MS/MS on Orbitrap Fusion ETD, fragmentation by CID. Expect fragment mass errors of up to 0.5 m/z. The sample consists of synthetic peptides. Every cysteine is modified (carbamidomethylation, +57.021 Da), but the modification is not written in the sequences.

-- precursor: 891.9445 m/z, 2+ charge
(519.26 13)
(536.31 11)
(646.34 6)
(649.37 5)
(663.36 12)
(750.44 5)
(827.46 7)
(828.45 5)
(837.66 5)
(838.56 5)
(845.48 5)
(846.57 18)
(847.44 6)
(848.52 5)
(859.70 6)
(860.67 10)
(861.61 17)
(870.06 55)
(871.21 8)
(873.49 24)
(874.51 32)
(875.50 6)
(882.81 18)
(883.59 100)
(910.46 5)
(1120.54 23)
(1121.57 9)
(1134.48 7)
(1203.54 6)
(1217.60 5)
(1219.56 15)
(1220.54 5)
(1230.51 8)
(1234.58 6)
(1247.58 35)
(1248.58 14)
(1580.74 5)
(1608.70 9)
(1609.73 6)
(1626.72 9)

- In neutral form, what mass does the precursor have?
  1781.874 Da = 2 × (m/z − 1.00728).

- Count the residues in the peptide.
  Number of residues: 14.

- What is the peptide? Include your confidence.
  1. RMFNNPICTLPTYR 0.99

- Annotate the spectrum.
  y4-NH3+ at 519.26, y4+ at 536.31, b5-NH3+ at 646.34, y5+ at 649.37, b5+ at 663.36, y6+ at 750.44, a7+ at 845.48, b7+ at 873.49, parent-H2O++ at 882.81, y7+ at 910.46, y9+ at 1120.54, y9+ isotope at 1121.57, b9+ at 1134.48, y10-NH3+ at 1217.60, a10+ at 1219.56, b10-NH3+ at 1230.51, y10+ at 1234.58, b10+ at 1247.58, b10+ isotope at 1248.58, a13+ at 1580.74, b13+ at 1608.70, y13+ at 1626.72

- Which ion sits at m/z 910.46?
  What appears at m/z 910.46 is y7+, namely the last 7 residues (CTLPTYR), charge 1+.